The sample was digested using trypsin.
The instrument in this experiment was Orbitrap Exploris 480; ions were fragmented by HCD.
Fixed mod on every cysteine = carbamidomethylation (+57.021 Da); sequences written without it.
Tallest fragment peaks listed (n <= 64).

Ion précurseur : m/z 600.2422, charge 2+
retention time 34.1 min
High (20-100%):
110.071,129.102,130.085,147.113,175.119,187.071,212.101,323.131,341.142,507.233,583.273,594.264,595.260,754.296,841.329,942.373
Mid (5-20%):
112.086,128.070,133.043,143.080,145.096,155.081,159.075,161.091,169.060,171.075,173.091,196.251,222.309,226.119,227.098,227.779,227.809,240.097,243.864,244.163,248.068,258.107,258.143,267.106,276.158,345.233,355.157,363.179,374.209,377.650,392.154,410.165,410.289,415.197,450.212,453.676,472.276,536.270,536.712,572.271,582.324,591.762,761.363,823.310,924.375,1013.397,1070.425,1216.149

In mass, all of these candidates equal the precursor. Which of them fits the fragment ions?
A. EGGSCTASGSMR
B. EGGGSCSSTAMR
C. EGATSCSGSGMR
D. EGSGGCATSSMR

Which one? C, EGATSCSGSGMR. Per candidate, the matched b and y ions number 5 for A, 4 for B, 13 for C and 4 for D.

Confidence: 99%
Peaks accounted for: 841.329 = y_8+, 594.264 = y_6+, 754.296 = y_7+, 942.373 = y_9+, 175.119 = y_1+, 187.071 = b_2+, 507.233 = y_5+, 341.142 = b_4-H2O+, 145.096 = internal AT-CO, 363.179 = y_3+, 240.097 = b_3-H2O+, 159.075 = a_2+, 1013.397 = y_10+, 258.107 = b_3+, 823.310 = y_8-H2O+, 450.212 = y_4+, 133.043 = imm. C(cam), 1070.425 = y_11+, 169.060 = b_2-H2O+, 924.375 = y_9-H2O+, 155.081 = internal AT-H2O, 112.086 = imm. R-NH3, 173.091 = internal AT, 248.068 = internal SC, 377.650 = y_7++